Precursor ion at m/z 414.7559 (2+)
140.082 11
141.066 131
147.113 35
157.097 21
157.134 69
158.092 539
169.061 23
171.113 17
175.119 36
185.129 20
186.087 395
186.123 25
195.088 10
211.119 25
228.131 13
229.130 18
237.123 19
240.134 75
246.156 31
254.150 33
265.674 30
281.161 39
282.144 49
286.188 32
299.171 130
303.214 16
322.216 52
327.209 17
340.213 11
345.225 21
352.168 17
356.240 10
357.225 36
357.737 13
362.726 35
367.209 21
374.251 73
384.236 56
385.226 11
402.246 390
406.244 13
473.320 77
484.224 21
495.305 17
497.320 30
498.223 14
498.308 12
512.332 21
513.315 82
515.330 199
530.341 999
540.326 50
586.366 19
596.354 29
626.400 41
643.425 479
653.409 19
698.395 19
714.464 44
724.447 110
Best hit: NAIGVARK (prob. 0.99)
Theoretical neutral mass: 827.4977 Da
Mass error: -0.6 ppm
Share of listed intensity explained: 69%
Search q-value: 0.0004
Protein: N(4)-(Beta-N-acetylglucosaminyl)-L-asparaginase (AGA, A0A5F5PLI4)
Organism: Equus caballus
Residues whose order the peaks leave open: none
Fragment ions:
147.113	y1
303.214	y2
374.251	y3
473.320	y4
530.341	y5
265.674	y5²⁺
643.425	y6
322.216	y6²⁺
714.464	y7
357.737	y7²⁺
186.087	b2
299.171	b3
286.188	y2-NH3
356.240	y3-H2O
357.225	y3-NH3
513.315	y5-NH3
626.400	y6-NH3
169.061	b2-NH3
281.161	b3-H2O
282.144	b3-NH3
158.092	a2
406.244	precursor-NH3²⁺
157.097	internal-GV
157.134	internal-AI-CO
171.113	internal-IG
185.129	internal-AI
384.236	internal-GVAR

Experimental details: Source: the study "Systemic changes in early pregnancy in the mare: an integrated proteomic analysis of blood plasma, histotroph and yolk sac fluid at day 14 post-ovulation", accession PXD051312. Organism of origin: Equus caballus. The proteins were cleaved with trypsin. Fragmentation was done with HCD.